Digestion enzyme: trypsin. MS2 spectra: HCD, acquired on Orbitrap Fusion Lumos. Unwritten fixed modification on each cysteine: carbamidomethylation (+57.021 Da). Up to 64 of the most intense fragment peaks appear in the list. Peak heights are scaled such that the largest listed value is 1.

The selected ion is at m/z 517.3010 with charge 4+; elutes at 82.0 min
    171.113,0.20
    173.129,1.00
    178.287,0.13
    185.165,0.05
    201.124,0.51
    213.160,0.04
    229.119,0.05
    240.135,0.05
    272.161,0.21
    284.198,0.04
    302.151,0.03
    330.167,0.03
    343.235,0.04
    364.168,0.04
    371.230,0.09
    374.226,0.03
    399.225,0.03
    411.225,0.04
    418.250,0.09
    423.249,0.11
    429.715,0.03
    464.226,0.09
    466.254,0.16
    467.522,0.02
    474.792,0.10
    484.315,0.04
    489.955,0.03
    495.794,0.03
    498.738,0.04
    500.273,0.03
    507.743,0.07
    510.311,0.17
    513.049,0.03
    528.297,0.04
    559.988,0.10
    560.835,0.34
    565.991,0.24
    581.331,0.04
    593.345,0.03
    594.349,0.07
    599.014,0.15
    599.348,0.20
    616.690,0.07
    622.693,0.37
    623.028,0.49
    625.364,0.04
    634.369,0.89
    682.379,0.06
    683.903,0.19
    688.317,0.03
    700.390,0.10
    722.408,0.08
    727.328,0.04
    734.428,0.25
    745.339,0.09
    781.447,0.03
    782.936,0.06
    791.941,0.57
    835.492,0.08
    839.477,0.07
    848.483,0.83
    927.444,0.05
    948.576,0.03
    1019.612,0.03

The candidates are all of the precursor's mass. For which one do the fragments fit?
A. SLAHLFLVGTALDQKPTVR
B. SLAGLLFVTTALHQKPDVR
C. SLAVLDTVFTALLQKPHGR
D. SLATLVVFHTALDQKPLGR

C fits best.

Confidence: 0.99
Marked peaks:
- 173.13: a2
- 634.37: y11^2
- 848.48: y15^2
- 791.94: y14^2
- 201.12: b2
- 623.03: y17^3 13C
- 622.69: y17^3
- 560.84: y10^2
- 734.43: y13^2
- 565.99: y15^3
- 272.16: b3
- 171.11: int AV
- 599.35: b6
- 683.90: y12^2
- 510.31: y9^2
- 466.25: y4
- 599.01: y16^3
- 423.25: y11^3
- 474.79: y8^2
- 700.39: b7
- 371.23: b4
- 418.25: y7^2
- 722.41: y6
- 835.49: y7
- 839.48: y15-18^2
- 594.35: y5
- 782.94: y14-18^2
- 682.38: b7-18
- 185.17: int VL-28
- 229.12: int LD
- 625.36: y11-18^2
- 343.24: a4
- 213.16: int VL
- 284.20: int LAV
- 581.33: b6-18
- 528.30: y14^3
- 484.32: b5
- 1019.61: y9
- 330.17: int LDT
- 948.58: y8
- 513.05: p-17^4
- 399.23: int AVLD
- 374.23: y10^3
- 781.45: b8-18
- 489.96: y13^3